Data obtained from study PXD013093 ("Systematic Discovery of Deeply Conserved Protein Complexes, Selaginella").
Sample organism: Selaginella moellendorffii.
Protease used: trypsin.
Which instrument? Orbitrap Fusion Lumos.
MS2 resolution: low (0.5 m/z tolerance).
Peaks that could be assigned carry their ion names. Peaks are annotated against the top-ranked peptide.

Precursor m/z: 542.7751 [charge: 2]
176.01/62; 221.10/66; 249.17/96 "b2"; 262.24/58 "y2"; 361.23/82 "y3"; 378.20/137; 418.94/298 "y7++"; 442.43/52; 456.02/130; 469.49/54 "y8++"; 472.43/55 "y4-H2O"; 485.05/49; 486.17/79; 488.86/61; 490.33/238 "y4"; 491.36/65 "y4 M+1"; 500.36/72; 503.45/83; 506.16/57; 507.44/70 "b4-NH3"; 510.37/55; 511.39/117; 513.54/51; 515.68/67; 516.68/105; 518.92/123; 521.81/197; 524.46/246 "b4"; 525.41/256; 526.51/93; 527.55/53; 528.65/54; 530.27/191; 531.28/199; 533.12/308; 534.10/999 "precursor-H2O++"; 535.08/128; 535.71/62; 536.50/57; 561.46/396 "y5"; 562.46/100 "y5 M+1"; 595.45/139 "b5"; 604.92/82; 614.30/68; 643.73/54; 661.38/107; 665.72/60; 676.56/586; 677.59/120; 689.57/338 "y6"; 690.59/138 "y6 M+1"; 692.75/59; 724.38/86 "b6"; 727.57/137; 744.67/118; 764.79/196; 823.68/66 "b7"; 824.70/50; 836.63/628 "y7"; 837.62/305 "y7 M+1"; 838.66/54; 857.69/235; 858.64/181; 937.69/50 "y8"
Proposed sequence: FTFQAEVSR
Match confidence: high, 99%
Mods: none
Formula: C49H73N13O15
Mass error: +0.7 ppm
Intensity explained: 47%
Backbone bonds with an ion: 7 of 8
Neutral mass: 1083.536 Da